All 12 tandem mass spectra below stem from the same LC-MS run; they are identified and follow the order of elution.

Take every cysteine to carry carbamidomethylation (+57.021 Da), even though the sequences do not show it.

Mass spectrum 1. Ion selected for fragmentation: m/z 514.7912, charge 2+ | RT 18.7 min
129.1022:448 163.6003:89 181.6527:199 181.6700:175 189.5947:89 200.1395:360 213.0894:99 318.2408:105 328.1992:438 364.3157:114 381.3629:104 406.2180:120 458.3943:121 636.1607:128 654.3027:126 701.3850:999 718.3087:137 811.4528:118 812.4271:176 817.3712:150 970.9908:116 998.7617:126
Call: AKQPVDATAK
Assignment confidence: 90%
Could also be: none found
Mass error: +1.6 ppm
Protein's organism: Mycobacterium tuberculosis
Identified fragments: 701.39 is y7, 200.14 is b2, 328.20 is b3, 406.22 is b8²⁺, 129.10 is y1-H2O, 812.43 is y8-NH3

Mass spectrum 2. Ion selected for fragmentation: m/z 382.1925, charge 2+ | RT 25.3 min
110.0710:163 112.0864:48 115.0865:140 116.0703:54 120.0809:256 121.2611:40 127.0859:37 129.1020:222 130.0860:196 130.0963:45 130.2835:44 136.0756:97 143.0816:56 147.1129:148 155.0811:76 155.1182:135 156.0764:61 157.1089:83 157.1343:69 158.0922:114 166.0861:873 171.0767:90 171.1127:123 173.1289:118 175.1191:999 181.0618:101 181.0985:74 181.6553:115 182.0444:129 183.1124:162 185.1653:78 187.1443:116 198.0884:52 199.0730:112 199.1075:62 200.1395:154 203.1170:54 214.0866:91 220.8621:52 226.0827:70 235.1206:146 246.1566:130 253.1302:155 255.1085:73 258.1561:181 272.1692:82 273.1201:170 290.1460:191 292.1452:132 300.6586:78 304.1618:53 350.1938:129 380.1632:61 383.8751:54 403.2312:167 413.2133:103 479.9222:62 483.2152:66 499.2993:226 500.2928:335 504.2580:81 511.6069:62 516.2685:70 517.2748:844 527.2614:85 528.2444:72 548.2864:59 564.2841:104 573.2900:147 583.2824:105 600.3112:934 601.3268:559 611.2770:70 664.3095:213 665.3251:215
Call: VM[Oxidation]EAAAR
Assignment confidence: 95%
Could also be: none found
Mass error: +1.3 ppm
Protein's organism: Mycobacterium tuberculosis
Identified fragments: 175.12 is y1, 246.16 is y2, 517.27 is y5, 664.31 is y6, 157.11 is y1-H2O, 158.09 is y1-NH3, 600.31 is y6-CH4SO, 183.11 is b2-CH4SO, 350.19 is prec-CH4SO²⁺, 112.09 is imm(R-NH3)

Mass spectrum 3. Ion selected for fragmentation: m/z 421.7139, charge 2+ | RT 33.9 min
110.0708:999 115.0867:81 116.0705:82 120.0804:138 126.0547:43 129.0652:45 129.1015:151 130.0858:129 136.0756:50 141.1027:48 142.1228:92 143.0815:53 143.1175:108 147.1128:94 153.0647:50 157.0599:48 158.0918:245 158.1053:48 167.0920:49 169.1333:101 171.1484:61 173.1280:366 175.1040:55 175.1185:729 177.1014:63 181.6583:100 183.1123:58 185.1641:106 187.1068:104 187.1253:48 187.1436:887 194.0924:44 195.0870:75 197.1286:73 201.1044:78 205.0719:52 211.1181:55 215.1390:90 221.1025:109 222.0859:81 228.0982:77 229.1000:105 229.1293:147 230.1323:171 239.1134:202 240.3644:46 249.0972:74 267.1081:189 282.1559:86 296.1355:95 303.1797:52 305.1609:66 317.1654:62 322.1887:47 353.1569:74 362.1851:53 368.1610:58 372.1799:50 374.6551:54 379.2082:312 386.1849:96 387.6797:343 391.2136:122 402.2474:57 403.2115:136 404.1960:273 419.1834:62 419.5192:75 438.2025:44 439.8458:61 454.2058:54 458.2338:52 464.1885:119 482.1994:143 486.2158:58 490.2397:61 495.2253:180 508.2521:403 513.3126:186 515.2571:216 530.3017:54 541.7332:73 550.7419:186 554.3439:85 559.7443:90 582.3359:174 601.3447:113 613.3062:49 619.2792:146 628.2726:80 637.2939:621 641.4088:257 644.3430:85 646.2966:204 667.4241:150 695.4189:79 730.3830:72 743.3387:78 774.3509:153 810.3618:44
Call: VPMGPADR
Assignment confidence: 90%
Could also be: none found
Mass error: +1.9 ppm
Protein's organism: Mycobacterium tuberculosis
Identified fragments: 175.12 is y1, 458.23 is y4, 515.26 is y5, 646.30 is y6, 743.34 is y7, 372.18 is y7²⁺, 197.13 is b2, 158.09 is y1-NH3, 169.13 is a2

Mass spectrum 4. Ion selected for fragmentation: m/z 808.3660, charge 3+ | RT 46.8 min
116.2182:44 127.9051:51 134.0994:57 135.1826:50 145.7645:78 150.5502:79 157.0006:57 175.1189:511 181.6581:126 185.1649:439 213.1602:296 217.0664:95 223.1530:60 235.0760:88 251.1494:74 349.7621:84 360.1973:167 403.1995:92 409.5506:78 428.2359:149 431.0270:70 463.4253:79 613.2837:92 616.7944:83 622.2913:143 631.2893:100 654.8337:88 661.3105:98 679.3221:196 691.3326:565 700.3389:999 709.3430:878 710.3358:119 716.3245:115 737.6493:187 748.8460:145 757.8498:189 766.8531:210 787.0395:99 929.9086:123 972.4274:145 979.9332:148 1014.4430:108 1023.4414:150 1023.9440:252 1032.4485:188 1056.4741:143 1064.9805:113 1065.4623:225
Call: IVM[Oxidation]STNNDDPAGACRPFDRDR
Assignment confidence: 90%
Could also be: none found
Mass error: +0.3 ppm
Protein's organism: Mycobacterium tuberculosis
Identified fragments: 175.12 is y1, 403.20 is y6²⁺, 709.34 is y12²⁺, 766.85 is y13²⁺, 1032.45 is y18²⁺, 737.65 is y19³⁺, 213.16 is b2, 360.20 is b3, 428.24 is y3-H2O, 700.34 is y12-H2O²⁺, 757.85 is y13-H2O²⁺, 929.91 is y16-NH3²⁺, 979.93 is y17-H2O²⁺, 1023.44 is y18-H2O²⁺, 1023.94 is y18-NH3²⁺, 185.16 is a2, 235.08 is internal M[Oxidation]S, 613.28 is internal PAGACR

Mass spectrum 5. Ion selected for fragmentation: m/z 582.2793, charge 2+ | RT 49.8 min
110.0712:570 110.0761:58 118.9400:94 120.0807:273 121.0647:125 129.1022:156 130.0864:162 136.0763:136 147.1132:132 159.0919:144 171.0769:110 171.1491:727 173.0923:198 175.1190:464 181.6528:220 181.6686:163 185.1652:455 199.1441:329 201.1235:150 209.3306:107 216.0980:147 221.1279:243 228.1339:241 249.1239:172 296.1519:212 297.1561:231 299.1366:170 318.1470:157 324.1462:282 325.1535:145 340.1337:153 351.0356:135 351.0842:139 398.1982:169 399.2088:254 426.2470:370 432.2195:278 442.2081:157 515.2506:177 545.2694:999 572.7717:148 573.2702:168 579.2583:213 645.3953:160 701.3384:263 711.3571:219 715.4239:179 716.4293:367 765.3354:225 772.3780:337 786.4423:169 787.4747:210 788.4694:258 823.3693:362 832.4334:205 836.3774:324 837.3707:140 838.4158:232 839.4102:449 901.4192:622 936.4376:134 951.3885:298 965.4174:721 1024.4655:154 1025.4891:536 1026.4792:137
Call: VVEAWM[Oxidation]GAER
Assignment confidence: 99%
Could also be: none found
Mass error: -0.0 ppm
Protein's organism: Mycobacterium tuberculosis
Identified fragments: 175.12 is y1, 432.22 is y4, 579.26 is y5, 765.34 is y6, 836.38 is y7, 965.42 is y8, 199.14 is b2, 701.34 is y6-CH4SO, 772.38 is y7-CH4SO, 901.42 is y8-CH4SO, 171.15 is a2, 573.27 is prec-H2O²⁺, 159.09 is imm(W)

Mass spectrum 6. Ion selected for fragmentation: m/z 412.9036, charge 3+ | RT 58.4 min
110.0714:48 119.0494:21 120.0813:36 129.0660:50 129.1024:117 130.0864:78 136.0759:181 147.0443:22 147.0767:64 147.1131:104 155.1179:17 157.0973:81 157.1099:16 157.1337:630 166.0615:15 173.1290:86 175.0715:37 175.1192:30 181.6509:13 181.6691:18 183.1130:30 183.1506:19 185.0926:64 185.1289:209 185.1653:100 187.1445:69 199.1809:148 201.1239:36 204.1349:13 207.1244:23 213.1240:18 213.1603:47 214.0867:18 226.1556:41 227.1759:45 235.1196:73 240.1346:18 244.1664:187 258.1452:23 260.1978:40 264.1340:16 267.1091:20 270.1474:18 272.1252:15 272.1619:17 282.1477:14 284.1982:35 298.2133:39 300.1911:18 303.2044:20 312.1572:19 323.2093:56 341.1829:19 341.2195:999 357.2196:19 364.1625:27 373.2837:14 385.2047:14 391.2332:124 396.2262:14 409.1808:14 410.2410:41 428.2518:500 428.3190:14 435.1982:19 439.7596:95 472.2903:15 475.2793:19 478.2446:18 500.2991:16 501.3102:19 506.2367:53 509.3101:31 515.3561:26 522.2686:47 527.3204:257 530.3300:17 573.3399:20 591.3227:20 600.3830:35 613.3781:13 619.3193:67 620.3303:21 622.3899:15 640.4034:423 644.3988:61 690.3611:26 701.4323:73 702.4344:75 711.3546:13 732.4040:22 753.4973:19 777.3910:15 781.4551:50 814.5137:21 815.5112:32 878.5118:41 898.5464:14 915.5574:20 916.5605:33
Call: SSLAPHEAALLK
Assignment confidence: 90%
Could also be: none found
Mass error: +1.3 ppm
Protein's organism: Mycobacterium tuberculosis
Identified fragments: 147.11 is y1, 260.20 is y2, 373.28 is y3, 187.14 is y3²⁺, 515.36 is y5, 644.40 is y6, 781.46 is y7, 391.23 is y7²⁺, 878.51 is y8, 439.76 is y8²⁺, 475.28 is y9²⁺, 175.07 is b2, 129.10 is y1-H2O, 130.09 is y1-NH3, 270.15 is b3-H2O, 341.18 is b4-H2O, 147.08 is a2, 110.07 is imm(H)
Probable second peptide in the scan: ALIVSPPK/2 at m/z 412.77, with 185.13 is b2, 244.17 is y2, 298.21 is b3, 341.22 is y3, 428.25 is y4, 527.32 is y5, 640.40 is y6

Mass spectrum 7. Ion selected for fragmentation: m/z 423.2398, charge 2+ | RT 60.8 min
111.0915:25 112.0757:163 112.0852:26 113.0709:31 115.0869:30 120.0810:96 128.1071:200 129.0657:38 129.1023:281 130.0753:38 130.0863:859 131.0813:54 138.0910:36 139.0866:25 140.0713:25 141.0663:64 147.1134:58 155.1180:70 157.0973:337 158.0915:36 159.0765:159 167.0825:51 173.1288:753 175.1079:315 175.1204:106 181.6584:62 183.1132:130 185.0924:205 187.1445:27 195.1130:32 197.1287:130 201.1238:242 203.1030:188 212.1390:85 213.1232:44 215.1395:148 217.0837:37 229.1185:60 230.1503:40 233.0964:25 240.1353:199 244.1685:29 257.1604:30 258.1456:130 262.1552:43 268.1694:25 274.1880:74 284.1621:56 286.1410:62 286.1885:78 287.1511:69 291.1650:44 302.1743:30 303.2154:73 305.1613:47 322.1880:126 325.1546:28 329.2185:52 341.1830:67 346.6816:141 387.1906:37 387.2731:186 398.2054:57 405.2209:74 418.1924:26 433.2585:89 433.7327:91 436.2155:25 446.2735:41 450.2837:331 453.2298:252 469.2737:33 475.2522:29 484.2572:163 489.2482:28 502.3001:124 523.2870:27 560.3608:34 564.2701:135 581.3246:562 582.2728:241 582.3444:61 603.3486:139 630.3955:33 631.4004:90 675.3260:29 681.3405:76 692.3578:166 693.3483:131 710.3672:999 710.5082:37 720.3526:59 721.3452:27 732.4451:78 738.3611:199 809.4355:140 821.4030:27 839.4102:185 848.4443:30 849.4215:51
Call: ELTDLVR
Assignment confidence: 90%
Could also be: none found
Mass error: -0.5 ppm
Protein's organism: Mycobacterium tuberculosis
Identified fragments: 175.12 is y1, 274.19 is y2, 387.27 is y3, 502.30 is y4, 603.35 is y5, 302.17 is y5²⁺, 158.09 is y1-NH3, 257.16 is y2-NH3, 215.14 is a2

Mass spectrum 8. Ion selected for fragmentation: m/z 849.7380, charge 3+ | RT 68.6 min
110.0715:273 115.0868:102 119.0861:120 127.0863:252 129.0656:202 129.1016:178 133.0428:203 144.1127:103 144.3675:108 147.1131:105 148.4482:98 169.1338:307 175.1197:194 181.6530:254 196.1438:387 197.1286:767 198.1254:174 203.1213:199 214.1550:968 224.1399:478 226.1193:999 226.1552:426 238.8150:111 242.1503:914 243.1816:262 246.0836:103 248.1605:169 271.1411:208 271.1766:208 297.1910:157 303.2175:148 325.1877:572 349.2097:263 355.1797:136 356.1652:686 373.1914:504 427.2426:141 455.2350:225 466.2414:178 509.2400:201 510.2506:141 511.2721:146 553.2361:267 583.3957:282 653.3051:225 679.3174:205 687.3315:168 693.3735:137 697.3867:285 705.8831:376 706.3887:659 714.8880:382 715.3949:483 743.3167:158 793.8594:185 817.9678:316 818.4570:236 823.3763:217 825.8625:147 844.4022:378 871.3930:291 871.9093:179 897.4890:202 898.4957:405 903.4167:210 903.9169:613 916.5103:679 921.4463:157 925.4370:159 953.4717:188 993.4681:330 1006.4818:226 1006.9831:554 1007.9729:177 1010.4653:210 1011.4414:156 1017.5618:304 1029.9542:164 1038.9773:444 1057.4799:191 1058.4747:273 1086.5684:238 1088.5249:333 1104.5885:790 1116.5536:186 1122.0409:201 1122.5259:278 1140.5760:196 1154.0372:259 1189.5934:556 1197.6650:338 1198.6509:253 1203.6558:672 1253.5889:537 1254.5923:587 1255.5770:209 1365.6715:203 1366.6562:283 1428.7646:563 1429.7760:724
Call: QLMVGNVGVGSDHPVSVQSM[Oxidation]CTTK
Assignment confidence: 90%
Could also be: none found
Mass error: -0.2 ppm
Protein's organism: Mycobacterium tuberculosis
Identified fragments: 147.11 is y1, 248.16 is y2, 349.21 is y3, 509.24 is y4, 1253.59 is y11, 903.42 is y17²⁺, 242.15 is b2, 373.19 is b3, 129.10 is y1-H2O, 993.47 is y9-CH4SO, 1189.59 is y11-CH4SO, 224.14 is b2-H2O, 355.18 is b3-H2O, 356.17 is b3-NH3, 455.24 is b4-NH3, 511.27 is b5-H2O, 687.33 is b14-H2O²⁺, 214.16 is a2, 271.14 is internal VGN, 110.07 is imm(H), 133.04 is imm(C(cam)), 1254.59 is y11 isotope

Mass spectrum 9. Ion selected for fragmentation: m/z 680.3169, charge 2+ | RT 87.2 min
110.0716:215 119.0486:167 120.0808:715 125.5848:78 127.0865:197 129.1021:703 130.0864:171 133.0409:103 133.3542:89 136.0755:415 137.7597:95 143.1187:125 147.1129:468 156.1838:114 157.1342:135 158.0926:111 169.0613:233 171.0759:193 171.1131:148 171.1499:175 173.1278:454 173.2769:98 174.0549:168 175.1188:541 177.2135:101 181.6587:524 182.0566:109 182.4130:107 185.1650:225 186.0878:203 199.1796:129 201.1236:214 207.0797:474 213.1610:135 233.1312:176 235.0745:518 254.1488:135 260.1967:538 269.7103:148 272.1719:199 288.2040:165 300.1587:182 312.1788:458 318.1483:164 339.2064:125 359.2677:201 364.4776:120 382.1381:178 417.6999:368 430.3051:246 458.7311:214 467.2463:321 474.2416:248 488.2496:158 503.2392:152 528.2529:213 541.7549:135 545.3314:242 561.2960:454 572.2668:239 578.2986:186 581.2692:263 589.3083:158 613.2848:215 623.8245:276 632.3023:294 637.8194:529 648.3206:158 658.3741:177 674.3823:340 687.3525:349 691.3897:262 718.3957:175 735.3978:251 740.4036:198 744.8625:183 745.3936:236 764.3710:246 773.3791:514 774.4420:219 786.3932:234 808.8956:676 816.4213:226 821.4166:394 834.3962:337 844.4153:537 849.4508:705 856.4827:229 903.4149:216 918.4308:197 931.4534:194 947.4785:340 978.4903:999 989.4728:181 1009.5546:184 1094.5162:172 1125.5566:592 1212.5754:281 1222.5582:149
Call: M[Oxidation]SFRESRMSGR
Assignment confidence: 85%
Could also be: something unlisted (prob. 15%)
Mass error: +0.7 ppm
Protein's organism: Mycobacterium tuberculosis
Identified fragments: 175.12 is y1, 978.49 is y8, 1125.56 is y9, 235.07 is b2, 158.09 is y1-NH3, 171.08 is b2-CH4SO, 474.24 is b4-CH4SO, 207.08 is a2, 648.32 is prec-CH4SO²⁺, 120.08 is imm(F)
Probable second peptide in the scan: HIHDPYALYDALAQEER/3 at m/z 681.00, with 503.24 is b4, 632.30 is y5, 816.42 is y7, 931.45 is y8, 947.48 is b8, 1094.52 is y9

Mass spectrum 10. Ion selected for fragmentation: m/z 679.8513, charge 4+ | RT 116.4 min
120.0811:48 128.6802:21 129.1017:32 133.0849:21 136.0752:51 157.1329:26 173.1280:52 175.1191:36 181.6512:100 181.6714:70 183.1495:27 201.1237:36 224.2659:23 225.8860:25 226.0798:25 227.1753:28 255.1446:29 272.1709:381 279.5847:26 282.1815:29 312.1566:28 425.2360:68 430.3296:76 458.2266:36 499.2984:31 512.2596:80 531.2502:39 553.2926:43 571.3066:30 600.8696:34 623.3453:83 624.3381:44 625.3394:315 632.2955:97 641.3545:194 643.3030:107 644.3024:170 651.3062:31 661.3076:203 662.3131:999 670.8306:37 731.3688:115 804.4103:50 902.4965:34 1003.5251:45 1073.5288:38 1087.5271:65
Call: GTADLLAYAGAGADAVLVGEGLVTSGDPR
Assignment confidence: 90%
Could also be: none found
Mass error: +1.7 ppm
Protein's organism: Mycobacterium tuberculosis
Identified fragments: 175.12 is y1, 272.17 is y2, 531.25 is y5, 632.30 is y6, 731.37 is y7, 1087.53 is y11, 1073.53 is y23²⁺, 458.23 is b5, 571.31 is b6, 255.14 is y2-NH3, 641.35 is y13-H2O²⁺, 553.29 is b6-H2O, 624.34 is b7-H2O, 136.08 is imm(Y)

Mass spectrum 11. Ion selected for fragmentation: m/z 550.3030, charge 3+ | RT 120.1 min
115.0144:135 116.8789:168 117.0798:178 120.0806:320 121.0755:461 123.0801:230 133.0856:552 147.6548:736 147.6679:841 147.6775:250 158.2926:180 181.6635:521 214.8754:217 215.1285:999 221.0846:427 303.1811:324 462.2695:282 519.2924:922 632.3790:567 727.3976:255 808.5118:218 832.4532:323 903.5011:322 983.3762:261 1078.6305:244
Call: TSLAM[Oxidation]IIAAELGSSLR
Assignment confidence: 90%
Could also be: none found
Mass error: +0.4 ppm
Protein's organism: Mycobacterium tuberculosis
Identified fragments: 462.27 is y4, 519.29 is y5, 632.38 is y6, 832.45 is y8, 903.50 is y9

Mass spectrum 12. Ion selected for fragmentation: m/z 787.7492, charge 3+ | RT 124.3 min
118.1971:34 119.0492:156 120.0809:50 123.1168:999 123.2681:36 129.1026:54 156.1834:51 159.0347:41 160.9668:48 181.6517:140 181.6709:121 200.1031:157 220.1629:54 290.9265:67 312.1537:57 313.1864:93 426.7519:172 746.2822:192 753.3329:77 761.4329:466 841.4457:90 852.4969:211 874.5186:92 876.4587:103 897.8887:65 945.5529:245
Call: AQIVEADLVSCMVALPTQLFR
Assignment confidence: 90%
Could also be: none found
Mass error: +1.1 ppm
Protein's organism: Mycobacterium tuberculosis
Identified fragments: 761.43 is y6, 874.52 is y7, 945.55 is y8, 200.10 is b2, 313.19 is b3, 120.08 is imm(F)

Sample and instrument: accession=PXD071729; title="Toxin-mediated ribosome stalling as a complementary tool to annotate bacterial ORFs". Biological source: Mycobacterium tuberculosis H37Rv. Digestion protease: trypsin. Note that the instrument was Orbitrap Eclipse.